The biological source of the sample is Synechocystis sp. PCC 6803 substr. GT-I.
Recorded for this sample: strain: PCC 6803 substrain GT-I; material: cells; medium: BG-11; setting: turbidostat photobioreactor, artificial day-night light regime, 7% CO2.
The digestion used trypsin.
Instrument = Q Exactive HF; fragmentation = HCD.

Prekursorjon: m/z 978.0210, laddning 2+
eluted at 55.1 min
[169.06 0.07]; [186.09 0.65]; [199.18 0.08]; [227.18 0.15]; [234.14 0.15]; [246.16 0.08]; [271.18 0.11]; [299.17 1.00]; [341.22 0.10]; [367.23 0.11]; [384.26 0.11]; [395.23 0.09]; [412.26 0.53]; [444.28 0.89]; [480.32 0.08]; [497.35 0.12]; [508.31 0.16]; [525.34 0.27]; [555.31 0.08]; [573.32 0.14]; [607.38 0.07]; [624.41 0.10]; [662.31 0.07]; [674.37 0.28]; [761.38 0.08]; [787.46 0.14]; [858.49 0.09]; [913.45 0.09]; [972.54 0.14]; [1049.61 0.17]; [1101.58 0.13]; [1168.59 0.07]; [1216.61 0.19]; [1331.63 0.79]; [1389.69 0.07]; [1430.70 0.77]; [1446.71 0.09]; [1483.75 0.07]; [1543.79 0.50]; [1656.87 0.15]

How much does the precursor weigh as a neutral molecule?
First m/z − 1.00728, then × 2: 1954.027 Da.

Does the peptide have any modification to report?
No, none to report.

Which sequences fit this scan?
ANILLVDDENALTEPLSK
Match confidence: 99%

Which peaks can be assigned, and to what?
169.06 → b2-NH3
186.09 → b2
199.18 → internal-IL-CO
227.18 → internal-IL
234.14 → y2
271.18 → a3
299.17 → b3
341.22 → internal-NIL
384.26 → a4
395.23 → b4-NH3
412.26 → b4
444.28 → y4
497.35 → a5
508.31 → b5-NH3
525.34 → b5
555.31 → y5-H2O
573.32 → y5
607.38 → b6-NH3
624.41 → b6
674.37 → y6
787.46 → y7
858.49 → y8
972.54 → y9
1101.58 → y10
1168.59 → b11
1216.61 → y11
1331.63 → y12
1430.70 → y13
1543.79 → y14
1656.87 → y15
Probably mixed in: DLEDLRDLGANSALGPSTETIVTEADAR (3+), giving y2 246.16, y6 662.31, y7 761.38, y13 1389.69, y14 1446.71, b14 1483.75